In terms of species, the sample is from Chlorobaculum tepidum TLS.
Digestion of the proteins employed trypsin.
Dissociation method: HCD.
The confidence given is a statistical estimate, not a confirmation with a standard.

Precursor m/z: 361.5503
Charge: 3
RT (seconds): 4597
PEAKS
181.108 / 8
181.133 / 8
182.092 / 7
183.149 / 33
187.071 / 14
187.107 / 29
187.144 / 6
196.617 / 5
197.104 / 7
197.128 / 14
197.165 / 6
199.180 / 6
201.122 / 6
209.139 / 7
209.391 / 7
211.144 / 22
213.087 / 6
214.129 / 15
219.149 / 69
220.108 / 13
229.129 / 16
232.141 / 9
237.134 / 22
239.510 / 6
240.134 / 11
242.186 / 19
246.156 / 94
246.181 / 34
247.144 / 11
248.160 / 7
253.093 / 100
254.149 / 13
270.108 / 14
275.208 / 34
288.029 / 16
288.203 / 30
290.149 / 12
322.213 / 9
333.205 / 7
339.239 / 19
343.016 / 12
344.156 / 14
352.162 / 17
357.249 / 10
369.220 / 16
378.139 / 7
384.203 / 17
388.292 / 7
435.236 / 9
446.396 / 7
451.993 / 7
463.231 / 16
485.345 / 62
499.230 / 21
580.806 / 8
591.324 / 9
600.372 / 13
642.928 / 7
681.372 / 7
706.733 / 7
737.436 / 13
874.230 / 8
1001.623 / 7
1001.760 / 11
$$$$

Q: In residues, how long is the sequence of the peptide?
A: It contains 9 residues.

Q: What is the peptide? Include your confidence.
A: VFVHDPLKK
Posterior probability: 0.99
Next best: n/a

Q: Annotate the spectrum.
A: a2 (219.15); y4 (485.35); y2 (275.21); FVHD internal (499.23); PLK internal (339.24); FVH internal (384.20); VHD internal (352.16); HDPL internal (463.23); y6^2 (369.22); y5 (600.37); y6 (737.44); b2 (247.14); y3 (388.29)